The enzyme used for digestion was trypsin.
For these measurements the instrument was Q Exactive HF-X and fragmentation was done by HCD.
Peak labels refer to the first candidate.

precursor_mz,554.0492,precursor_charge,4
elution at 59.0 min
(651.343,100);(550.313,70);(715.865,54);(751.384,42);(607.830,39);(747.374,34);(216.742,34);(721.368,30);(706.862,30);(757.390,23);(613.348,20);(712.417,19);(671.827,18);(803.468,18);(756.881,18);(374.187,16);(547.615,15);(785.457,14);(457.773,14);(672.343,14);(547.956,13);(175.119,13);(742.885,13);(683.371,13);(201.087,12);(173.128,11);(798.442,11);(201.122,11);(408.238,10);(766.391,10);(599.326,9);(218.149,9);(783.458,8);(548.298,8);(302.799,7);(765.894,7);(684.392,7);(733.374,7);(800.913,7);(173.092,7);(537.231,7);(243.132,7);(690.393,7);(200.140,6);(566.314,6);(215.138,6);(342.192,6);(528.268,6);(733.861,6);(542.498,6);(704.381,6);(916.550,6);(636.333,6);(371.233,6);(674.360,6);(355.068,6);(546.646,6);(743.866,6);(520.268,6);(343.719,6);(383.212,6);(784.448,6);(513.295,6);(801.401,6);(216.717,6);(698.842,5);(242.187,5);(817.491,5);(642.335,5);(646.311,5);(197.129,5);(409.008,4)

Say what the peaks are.
173.092 int(AE-CO)
175.119 y1
201.087 int(AE)
215.138 int(EL-CO)
242.187 b2
243.132 int(EL)
343.719 y5++
371.233 b3
408.238 y6++
457.773 y7++
513.295 y8-NH3++
550.313 y9++
607.830 y10++
613.348 b5
642.335 y11-H2O++
651.343 y11++
706.862 y12-H2O++
712.417 b6
715.865 y12++
751.384 y13++
783.458 b7
798.442 y6-NH3
800.913 y14++

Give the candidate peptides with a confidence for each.
LKELEVAESDGQVELERLR, 0.99

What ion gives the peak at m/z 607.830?
The peak at m/z 607.830 is assigned to y10++, which represents the last 10 residues (DGQVELERLR), charge 2+.

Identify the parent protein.
Hsp90 co-chaperone Cdc37 (Cdc37, Q61081), residues 68 to 86.